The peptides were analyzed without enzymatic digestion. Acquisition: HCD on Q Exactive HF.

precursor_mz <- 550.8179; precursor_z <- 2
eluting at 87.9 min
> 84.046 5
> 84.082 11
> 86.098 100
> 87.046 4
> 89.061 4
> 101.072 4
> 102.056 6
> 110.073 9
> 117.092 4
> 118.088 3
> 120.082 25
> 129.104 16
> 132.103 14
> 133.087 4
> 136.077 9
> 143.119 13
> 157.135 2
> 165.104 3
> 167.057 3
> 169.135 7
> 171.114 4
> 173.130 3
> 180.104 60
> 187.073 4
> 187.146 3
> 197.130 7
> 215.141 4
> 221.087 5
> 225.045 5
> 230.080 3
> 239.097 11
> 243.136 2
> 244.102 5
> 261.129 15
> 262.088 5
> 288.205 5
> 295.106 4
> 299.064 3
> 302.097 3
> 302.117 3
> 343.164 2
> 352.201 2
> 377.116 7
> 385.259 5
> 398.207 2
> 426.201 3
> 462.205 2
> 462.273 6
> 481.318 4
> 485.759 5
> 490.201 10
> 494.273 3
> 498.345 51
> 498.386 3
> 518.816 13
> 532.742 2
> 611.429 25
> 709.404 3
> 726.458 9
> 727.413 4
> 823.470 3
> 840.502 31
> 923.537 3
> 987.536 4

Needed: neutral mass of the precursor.
Mass (neutral) 1099.621 Da, computed as (m/z − 1.00728) × 2.

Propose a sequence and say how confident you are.
  IM(ox)NDIPIRL (99%)

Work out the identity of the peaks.
86.098 → immonium L/I
132.103 → y1
197.130 → b2-CH4SO
230.080 → internal ND
261.129 → b2
262.088 → internal M(ox)N
288.205 → y2
343.164 → internal NDI
377.116 → internal M(ox)ND
426.201 → b4-CH4SO
462.205 → a4
462.273 → y8-CH4SO^2
481.318 → y4-NH3
485.759 → y8-NH3^2
490.201 → b4
494.273 → y8^2
498.345 → y4
518.816 → precursor-CH4SO^2
611.429 → y5
726.458 → y6
823.470 → y7-NH3
840.502 → y7
923.537 → y8-CH4SO
987.536 → y8

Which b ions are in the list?
b2 and b4.

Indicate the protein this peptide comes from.
mRNA (2'-O-methyladenosine-N(6)-)-methyltransferase (PCIF1, Q9H4Z3), residues 267 to 275.

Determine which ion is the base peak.
m/z 86.098 is immonium L/I: the immonium ion of leucine or isoleucine.